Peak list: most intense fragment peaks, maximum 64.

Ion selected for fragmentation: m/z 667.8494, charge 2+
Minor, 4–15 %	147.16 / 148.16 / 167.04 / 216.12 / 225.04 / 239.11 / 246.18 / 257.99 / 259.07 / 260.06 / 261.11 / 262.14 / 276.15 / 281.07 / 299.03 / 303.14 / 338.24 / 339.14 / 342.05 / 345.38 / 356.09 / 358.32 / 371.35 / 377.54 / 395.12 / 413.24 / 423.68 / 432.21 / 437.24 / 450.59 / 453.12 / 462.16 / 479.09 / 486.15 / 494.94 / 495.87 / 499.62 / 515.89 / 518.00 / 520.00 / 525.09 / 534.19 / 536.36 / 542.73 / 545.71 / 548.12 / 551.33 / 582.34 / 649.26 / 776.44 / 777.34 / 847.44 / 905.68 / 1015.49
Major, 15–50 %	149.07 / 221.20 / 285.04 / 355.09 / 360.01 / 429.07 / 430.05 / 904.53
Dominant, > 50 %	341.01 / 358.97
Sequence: AGSSQGASSGLSVVK
Est. probability: 90%
Other contenders: nothing close
Modified residues: none
Theoretical neutral mass: 1333.6838 Da
Mass error: +0.4 ppm
Matched intensity: 16%
Bond coverage: 8 of 14
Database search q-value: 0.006
Precursor neutral mass: 1333.684 Da
Termini: one end was not made by the enzyme
Order not fixed by the main ion series: A1-S3, S8-L11, S12-V13
What each peak is: 147.16 -> y1, 216.12 -> b3, 246.18 -> y2, 285.04 -> b4-18, 303.14 -> b4, 413.24 -> b5-18, 432.21 -> y4, 776.44 -> y8, 847.44 -> y9, 904.53 -> y10, 905.68 -> y10 isotope, 1015.49 -> y11-17

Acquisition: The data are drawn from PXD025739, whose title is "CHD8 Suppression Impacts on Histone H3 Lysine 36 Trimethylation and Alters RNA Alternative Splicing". The sample under study is from Homo sapiens. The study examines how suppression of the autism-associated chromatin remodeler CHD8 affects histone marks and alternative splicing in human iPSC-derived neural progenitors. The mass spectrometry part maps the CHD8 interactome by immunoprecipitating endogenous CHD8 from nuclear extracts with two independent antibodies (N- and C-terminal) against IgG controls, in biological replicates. Experimental condition: strain: iPSC-derived neural progenitor line GM8330-8; material: nuclear fraction; treatment: CHD8 immunoprecipitation (antibody NB100-60418, C-terminal); extract: co-immunoprecipitate, in-gel trypsin digest. Protease for the digest: trypsin. The peptide ions were fragmented by HCD; the mass spectrometer was Orbitrap Fusion. MS2 resolution: low (0.5 m/z tolerance).